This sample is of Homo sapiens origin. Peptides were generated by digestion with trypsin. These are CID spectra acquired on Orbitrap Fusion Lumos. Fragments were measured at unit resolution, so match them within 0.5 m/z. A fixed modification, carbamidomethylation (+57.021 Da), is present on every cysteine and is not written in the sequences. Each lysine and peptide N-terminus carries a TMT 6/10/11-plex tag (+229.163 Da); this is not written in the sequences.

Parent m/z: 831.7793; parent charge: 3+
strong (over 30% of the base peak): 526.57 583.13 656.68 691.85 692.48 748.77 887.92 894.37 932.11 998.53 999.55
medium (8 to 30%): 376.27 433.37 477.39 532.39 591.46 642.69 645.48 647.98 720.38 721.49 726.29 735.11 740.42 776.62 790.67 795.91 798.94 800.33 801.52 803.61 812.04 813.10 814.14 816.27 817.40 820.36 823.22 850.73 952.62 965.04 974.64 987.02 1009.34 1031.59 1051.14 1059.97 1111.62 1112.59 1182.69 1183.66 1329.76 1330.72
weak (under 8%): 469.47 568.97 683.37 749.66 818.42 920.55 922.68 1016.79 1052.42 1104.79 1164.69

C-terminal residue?
Lysine, symbol K.

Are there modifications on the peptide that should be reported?
The answer is no.

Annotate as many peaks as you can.
376.27 y1, 469.47 b6²⁺, 477.39 y2, 526.57 b7²⁺, 583.13 b8²⁺, 591.46 y3, 656.68 b9²⁺ or y14³⁺, 691.85 b10²⁺, 720.38 y4, 721.49 y4 iso1, 748.77 b11²⁺, 800.33 b5, 801.52 b5 iso1, 887.92 b13²⁺, 998.53 y6, 999.55 y6 iso1, 1009.34 b15²⁺, 1111.62 y7, 1112.59 y7 iso1, 1164.69 b8, 1182.69 y8, 1329.76 y9, 1330.72 y9 iso1

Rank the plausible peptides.
ISPLCHNLFALYDENTK
Probability: 99%
Also possible: -

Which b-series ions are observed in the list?
b5, b6, b7, b8, b10, b11, b13 and b15.

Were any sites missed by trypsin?
No missed cleavages.